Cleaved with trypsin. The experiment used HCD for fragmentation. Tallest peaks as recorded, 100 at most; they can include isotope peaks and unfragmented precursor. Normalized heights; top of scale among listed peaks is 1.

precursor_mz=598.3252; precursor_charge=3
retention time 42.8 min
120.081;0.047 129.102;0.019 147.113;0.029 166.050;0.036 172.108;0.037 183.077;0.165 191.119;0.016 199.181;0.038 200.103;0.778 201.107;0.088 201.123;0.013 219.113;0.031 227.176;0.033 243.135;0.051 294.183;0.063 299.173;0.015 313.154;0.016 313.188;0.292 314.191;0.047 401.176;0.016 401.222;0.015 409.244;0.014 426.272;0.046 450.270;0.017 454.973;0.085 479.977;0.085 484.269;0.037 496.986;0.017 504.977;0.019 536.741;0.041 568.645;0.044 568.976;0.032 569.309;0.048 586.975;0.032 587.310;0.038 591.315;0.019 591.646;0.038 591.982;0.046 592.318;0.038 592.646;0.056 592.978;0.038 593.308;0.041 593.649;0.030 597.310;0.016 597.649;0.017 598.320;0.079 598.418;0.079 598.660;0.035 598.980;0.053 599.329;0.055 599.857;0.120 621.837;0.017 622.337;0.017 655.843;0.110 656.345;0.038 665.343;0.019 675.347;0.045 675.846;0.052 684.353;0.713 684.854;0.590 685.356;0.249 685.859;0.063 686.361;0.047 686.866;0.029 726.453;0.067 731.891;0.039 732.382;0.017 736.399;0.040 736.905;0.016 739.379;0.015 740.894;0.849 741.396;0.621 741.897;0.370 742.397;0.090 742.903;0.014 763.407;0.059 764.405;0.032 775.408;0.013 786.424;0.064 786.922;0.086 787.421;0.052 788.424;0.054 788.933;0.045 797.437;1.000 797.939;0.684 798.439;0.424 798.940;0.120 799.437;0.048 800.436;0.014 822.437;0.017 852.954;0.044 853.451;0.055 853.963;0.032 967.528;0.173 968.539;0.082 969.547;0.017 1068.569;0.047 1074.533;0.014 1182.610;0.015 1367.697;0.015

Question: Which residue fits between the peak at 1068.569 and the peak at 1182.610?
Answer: The residue matching the gap of 114.041 is asparagine (N), residue mass 114.043.

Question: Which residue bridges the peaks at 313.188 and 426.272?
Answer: The observed gap, 113.084, agrees with the residue mass of leucine or isoleucine (L/I), 113.084.

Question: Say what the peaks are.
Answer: 147.11 y1 +K | 294.18 y2 +F | 450.27 y4 +GV | 967.53 y8 | 484.27 y8 2+ | 1068.57 y9 +T | 1182.61 y10 +N | 655.84 y12 2+ +GA | 1367.70 y13 +G | 684.35 y13 2+ | 740.89 y14 2+ +L | 797.44 y15 2+ +I | 200.10 b2 +AQ | 313.19 b3 +I | 426.27 b4 +L | 129.10 y1-H2O | 853.45 y7-NH3 | 675.35 y13-H2O 2+ | 675.85 y13-NH3 2+ | 731.89 y14-H2O 2+ | 732.38 y14-NH3 2+ | 788.42 y15-H2O 2+ | 852.95 y16-NH3 2+ | 183.08 b2-NH3 | 409.24 b4-NH3 | 172.11 a2 | 592.65 precursor-NH3 3+ | 199.18 IL-CO internal | 227.18 IL internal | 299.17 LGGA internal | 313.15 NTP internal | 120.08 imm F | 201.11 b2 iso1 | 314.19 b3 iso1 | 592.98 precursor-NH3 3+ iso1 | 593.31 precursor-NH3 3+ iso2 | 656.35 y12 2+ iso1 | 684.85 y13 2+ iso1 | 685.36 y13 2+ iso2 | 685.86 y13 2+ iso3 | 741.40 y14 2+ iso1 | 741.90 y14 2+ iso2 | 742.40 y14 2+ iso3 | 797.94 y15 2+ iso1 | 798.44 y15 2+ iso2 | 798.94 y15 2+ iso3 | 968.54 y8 iso1 | 969.55 y8 iso2

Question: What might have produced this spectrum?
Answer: {"AQILGGANTPYEKGVFK": "confident"}